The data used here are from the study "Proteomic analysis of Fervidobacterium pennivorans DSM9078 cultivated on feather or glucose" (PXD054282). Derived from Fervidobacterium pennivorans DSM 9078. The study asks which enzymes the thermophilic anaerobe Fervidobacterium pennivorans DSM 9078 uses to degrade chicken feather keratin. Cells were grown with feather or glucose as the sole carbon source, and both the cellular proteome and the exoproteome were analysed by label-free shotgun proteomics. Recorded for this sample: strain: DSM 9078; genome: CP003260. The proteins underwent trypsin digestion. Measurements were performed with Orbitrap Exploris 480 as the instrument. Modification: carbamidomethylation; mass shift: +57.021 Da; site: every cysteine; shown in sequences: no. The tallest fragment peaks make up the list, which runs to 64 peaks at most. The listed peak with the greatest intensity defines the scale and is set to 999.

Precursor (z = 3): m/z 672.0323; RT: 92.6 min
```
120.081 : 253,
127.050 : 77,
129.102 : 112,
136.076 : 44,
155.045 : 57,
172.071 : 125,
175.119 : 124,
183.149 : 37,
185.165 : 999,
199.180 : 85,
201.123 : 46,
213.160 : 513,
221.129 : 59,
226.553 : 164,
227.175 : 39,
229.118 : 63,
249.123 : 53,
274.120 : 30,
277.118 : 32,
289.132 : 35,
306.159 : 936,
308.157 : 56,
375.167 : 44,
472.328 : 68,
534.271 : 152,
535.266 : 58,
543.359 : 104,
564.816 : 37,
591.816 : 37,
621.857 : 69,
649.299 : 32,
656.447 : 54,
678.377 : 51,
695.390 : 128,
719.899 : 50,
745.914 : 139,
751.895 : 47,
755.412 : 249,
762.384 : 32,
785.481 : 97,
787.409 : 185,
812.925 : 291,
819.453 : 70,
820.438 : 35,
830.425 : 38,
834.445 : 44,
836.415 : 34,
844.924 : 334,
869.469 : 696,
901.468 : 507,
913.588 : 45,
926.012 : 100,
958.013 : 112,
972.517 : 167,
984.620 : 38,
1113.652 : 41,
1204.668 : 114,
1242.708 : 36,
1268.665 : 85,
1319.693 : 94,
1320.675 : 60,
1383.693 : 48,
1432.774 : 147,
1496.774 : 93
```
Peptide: VLLDAM(ox)NLRPILDLDMR 99%
Monoisotopic mass: 2013.0751 Da
Mass error: -0.0 ppm
Intensity explained: 68%
Bonds covered: 13 of 16
Organism: Fervidobacterium pennivorans
Neutral mass: 2013.075 Da
Stretches of unproven order: N7-L8, P10-I11, L14-D15
Peak annotations:
- 185.165: a2
- 306.159: y2
- 869.469: y15-CH4SO 2+
- 213.160: b2
- 901.468: y15 2+
- 844.924: y14 2+
- 812.925: y14-CH4SO 2+
- 755.412: y13-CH4SO 2+
- 787.409: y13 2+
- 972.517: y8
- 534.271: y4
- 175.119: y1
- 958.013: y16 2+
- 926.012: y16-CH4SO 2+
- 199.180: int. LL-CO
- 229.118: int. LD
- 678.377: y11 2+
- 719.899: y12-CH4SO 2+
- 751.895: y12 2+
- 201.123: int. LD-CO
- 375.167: int. M(ox)NL
- 227.175: int. LL
- 564.816: y9 2+
- 289.132: y2-NH3
- 836.415: y14-NH3 2+
- 762.384: y6
- 649.299: y5